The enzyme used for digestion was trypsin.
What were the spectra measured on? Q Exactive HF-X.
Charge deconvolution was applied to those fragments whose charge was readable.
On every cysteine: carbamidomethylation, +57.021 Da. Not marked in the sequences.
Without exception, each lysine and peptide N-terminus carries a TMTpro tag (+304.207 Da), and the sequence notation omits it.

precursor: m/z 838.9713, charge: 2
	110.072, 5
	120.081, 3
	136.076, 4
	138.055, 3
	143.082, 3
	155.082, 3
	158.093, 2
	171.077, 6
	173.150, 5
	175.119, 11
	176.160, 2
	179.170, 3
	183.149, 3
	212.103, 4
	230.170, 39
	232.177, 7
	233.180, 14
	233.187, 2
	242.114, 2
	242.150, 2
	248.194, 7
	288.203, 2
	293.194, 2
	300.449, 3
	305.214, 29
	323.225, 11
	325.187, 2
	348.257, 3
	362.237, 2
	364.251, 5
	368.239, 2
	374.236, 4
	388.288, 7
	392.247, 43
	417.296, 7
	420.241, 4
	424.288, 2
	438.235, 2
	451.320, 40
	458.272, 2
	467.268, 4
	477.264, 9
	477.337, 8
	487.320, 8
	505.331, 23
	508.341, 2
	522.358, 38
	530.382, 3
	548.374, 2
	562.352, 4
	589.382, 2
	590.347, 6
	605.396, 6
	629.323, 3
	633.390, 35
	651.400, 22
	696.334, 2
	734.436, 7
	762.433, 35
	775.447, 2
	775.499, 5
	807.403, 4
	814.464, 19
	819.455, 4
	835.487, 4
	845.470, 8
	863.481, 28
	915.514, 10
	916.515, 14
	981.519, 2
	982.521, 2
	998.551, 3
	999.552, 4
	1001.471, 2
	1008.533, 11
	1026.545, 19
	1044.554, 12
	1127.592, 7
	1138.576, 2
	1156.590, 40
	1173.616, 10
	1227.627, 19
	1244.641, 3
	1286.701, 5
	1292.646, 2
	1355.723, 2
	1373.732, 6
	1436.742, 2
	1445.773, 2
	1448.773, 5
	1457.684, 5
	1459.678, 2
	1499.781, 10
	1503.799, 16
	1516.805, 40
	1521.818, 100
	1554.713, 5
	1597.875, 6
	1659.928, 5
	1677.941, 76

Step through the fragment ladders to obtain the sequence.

Precursor at m/z 838.9713 and 2+, hence neutral mass 1675.928 Da.

y series, reading in from the C-terminus, initial value water plus a proton (19.018):
y1 451.320: +432.302 = K(+304.21)
y2 522.358: +71.038 = A
y3 651.400: +129.042 = E
y4 814.464: +163.064 = Y
y5 915.514: +101.050 = T
y6 1044.554: +129.040 = E
From the final y ion to the whole peptide (MH+): 632.38 = a gap (residues unknown)

Here is the b series, read from the N-terminus and starting from a proton (1.007):
b1 392.247: +391.240 = S with the terminal +304.21
b2 505.331: +113.084 = L/I
b3 633.390: +128.059 = Q
b4 762.433: +129.043 = E
b5 863.481: +101.048 = T
b6 1026.545: +163.064 = Y
MH+ - H2O - last b ion: 632.38 = a gap (residues unknown)

matched_peptide = SLQETYEAK; calculated_mass = 1675.928 Da. The steps do not tell L from I, so the letters chosen there are not shown by the ladders.

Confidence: 99%
Fragment ions: 392.247: b1+, 451.320: y1+, 522.358: y2+, 762.433: b4+, 633.390: b3+, 305.214: intact tag, 863.481: b5+, 505.331: b2+, 651.400: y3+, 814.464: y4+, 1026.545: b6+, 1044.554: y6+, 1008.533: b6-H2O+, 915.514: y5+, 477.337: a2+, 845.470: b5-H2O+, 487.320: b2-H2O+, 734.436: a4+, 605.396: a3+, 364.251: a1+, 136.076: imm Y, 835.487: a5+, 998.551: a6+